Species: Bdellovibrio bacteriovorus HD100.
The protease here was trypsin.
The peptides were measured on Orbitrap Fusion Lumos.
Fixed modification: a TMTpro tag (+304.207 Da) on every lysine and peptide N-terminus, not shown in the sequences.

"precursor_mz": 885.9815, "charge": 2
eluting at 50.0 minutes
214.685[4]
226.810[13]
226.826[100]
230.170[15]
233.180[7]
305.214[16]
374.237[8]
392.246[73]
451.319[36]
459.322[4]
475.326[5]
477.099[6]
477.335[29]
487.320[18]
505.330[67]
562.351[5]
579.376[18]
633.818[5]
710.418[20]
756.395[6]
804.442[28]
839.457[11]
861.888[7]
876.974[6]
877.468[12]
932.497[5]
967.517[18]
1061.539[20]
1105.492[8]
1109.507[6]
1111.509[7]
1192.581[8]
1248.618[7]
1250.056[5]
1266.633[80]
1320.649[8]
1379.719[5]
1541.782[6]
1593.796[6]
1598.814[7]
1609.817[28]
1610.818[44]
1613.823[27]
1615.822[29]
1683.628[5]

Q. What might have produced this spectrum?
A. SIPSDQEMQK (secure, 99%)

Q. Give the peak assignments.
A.
m/z 305.21: tag ion
m/z 392.25: b1
m/z 451.32: y1
m/z 477.34: a2
m/z 487.32: b2-H2O
m/z 505.33: b2
m/z 562.35: y2-NH3
m/z 579.38: y2
m/z 633.82: y8 2+
m/z 710.42: y3
m/z 804.44: b5
m/z 839.46: y4
m/z 876.97: p-H2O 2+
m/z 877.47: p-NH3 2+
m/z 932.50: b6
m/z 967.52: y5
m/z 1061.54: b7
m/z 1192.58: b8
m/z 1248.62: y8-H2O
m/z 1266.63: y8
m/z 1320.65: b9
m/z 1379.72: y9

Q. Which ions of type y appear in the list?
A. y1, y2, y3, y4, y5, y8 and y9.

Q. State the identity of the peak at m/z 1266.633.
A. It is y8 at m/z 1266.633: the last 8 residues (PSDQEMQK), charge 1+.

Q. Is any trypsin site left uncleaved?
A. No, none.